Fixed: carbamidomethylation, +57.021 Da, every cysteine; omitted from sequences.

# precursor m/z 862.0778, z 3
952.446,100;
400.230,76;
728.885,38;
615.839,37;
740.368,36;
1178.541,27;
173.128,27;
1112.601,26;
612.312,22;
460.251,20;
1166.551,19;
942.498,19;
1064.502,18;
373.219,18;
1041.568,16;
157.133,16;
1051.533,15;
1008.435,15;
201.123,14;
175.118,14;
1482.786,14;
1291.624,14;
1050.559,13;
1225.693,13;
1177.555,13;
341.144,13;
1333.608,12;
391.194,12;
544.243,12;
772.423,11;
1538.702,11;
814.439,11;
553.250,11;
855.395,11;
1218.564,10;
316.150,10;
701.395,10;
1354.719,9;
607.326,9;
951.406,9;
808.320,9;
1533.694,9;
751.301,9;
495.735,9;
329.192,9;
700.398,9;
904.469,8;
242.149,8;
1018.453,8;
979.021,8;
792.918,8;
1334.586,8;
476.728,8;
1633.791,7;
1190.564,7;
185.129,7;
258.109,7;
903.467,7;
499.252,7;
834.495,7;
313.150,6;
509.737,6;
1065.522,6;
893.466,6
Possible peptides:
  SLPAGHGDTDGPISLDVPDGAPDPQR [very high, 99%]
Calculated mass: 2583.2201 Da; Precursor error: -3.3 ppm; Explained intensity: 45%; Bonds covered: 13 of 25; Organism: Homo sapiens; Specificity: one end was not made by the enzyme
Identified fragments: 173.13 -> a2, 175.12 -> y1, 201.12 -> b2, 316.15 -> int(SLD), 341.14 -> int(DPQ), 400.23 -> y3, 476.73 -> y9²⁺, 544.24 -> b12-H2O²⁺, 553.25 -> b12²⁺, 612.31 -> y5, 740.37 -> y7, 855.40 -> y8, 951.41 -> b10, 952.45 -> y9, 1008.44 -> b11, 1051.53 -> y10, 1166.55 -> y11, 1218.56 -> b13, 1533.69 -> b16, 1633.79 -> y16

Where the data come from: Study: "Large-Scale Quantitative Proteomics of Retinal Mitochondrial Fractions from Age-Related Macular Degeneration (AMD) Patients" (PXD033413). The specimen is from Homo sapiens. Recorded for this sample: material: retinal pigment epithelium, organelle-enriched fraction; clinical group: early AMD (Minnesota Grading System stage 2). The proteins were cleaved with trypsin. Acquisition was done on Orbitrap Fusion Lumos.